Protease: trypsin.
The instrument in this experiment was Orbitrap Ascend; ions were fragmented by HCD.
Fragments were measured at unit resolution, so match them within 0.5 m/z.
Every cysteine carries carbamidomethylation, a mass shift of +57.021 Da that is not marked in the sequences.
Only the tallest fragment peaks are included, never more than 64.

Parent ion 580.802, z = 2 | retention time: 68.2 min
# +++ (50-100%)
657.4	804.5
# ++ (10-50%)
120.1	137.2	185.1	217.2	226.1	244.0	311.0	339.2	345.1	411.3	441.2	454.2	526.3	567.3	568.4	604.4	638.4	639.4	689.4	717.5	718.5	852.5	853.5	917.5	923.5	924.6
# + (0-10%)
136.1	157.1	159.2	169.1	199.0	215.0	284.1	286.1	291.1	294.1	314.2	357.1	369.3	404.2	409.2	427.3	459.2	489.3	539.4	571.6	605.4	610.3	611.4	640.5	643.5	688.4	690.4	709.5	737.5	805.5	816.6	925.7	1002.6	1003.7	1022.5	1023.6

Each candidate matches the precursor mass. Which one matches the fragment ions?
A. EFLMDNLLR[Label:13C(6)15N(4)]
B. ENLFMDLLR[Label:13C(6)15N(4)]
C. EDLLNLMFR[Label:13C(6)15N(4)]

The answer is ENLFMDLLR[Label:13C(6)15N(4)], option B.

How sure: almost certain
Fragment annotation: Imm-F at 120.1, y1+ at 185.1, b2-H2O+ at 226.1, b2+ at 244.0, b3-H2O+ at 339.2, b3+ at 357.1, y3+ at 411.3, y7++ at 459.2, y4+ at 526.3, y5+ at 657.4, y6+ at 804.5, y6+ isotope at 805.5, y7+ at 917.5